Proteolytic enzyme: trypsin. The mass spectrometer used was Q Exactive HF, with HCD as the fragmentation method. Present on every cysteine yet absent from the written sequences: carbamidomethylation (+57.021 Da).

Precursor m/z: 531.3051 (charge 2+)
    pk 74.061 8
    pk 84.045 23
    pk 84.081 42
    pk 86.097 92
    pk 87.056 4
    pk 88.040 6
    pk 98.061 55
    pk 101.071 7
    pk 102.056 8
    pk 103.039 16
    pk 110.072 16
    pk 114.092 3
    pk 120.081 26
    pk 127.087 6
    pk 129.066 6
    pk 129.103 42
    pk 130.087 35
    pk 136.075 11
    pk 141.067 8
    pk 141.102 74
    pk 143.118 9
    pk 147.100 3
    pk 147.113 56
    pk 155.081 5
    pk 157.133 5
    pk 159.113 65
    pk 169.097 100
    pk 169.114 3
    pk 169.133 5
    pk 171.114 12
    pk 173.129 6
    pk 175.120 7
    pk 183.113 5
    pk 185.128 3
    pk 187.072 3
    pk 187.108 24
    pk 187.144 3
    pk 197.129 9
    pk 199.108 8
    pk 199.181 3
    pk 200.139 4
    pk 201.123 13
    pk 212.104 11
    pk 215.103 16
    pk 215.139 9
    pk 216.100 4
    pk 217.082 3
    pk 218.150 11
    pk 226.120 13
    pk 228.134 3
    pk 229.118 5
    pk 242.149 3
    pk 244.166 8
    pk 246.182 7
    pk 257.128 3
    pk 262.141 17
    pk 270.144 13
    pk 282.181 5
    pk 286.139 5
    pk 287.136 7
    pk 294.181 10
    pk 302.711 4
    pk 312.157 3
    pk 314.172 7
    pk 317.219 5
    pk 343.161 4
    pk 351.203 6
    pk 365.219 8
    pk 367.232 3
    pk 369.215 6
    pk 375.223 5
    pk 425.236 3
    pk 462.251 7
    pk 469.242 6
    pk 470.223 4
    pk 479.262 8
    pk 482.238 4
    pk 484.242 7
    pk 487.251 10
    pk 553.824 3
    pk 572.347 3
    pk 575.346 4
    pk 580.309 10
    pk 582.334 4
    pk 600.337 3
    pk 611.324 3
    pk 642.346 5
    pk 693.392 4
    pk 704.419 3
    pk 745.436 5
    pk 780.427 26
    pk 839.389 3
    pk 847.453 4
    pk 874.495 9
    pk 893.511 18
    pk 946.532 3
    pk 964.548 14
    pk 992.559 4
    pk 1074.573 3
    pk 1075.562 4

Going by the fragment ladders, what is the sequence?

Converting the precursor at m/z 531.3051 (2+) to neutral mass gives 1060.596 Da.

y-ion ladder, read starting at the C-terminus, from H2O plus a proton (19.018):
y1 147.113: +128.095 = K
y2 294.181: +147.068 = F
y3 365.219: +71.038 = A
y4 479.262: +114.043 = N
y5 580.309: +101.047 = T
y6 693.392: +113.083 = L/I
y7 780.427: +87.035 = S
y8 893.511: +113.084 = L/I
y9 964.548: +71.037 = A
From the final y ion to the whole peptide (MH+): 97.05 = P

b ladder (N-terminus first), start = proton (1.007):
b2 169.097: +168.090 = a gap, perhaps A + P
b3 282.181: +113.084 = L/I
b4 369.215: +87.034 = S

The assignment is PAISLTNAFK, and calculation gives its mass as 1060.592 Da. These steps cannot tell L from I.

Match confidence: 99%
Marked peaks:
| m/z | ion |
|---|---|
| 147.11 | y1 |
| 294.18 | y2 |
| 365.22 | y3 |
| 479.26 | y4 |
| 580.31 | y5 |
| 693.39 | y6 |
| 780.43 | y7 |
| 893.51 | y8 |
| 964.55 | y9 |
| 169.10 | b2 |
| 282.18 | b3 |
| 369.22 | b4 |
| 129.10 | y1-H2O |
| 130.09 | y1-NH3 |
| 946.53 | y9-H2O |
| 351.20 | b4-H2O |
| 141.10 | a2 |
| 157.13 | internal AI-CO |
| 173.13 | internal IS-CO |
| 183.11 | internal IS-H2O |
| 185.13 | internal AI |
| 187.14 | internal LT-CO |
| 197.13 | internal LT-H2O |
| 201.12 | internal IS |
| 215.14 | internal LT |
| 216.10 | internal TN |
| 287.14 | internal TNA |
| 74.06 | immonium T |
| 84.08 | immonium K-NH3 |
| 86.10 | immonium L/I |
| 87.06 | immonium N |
| 120.08 | immonium F |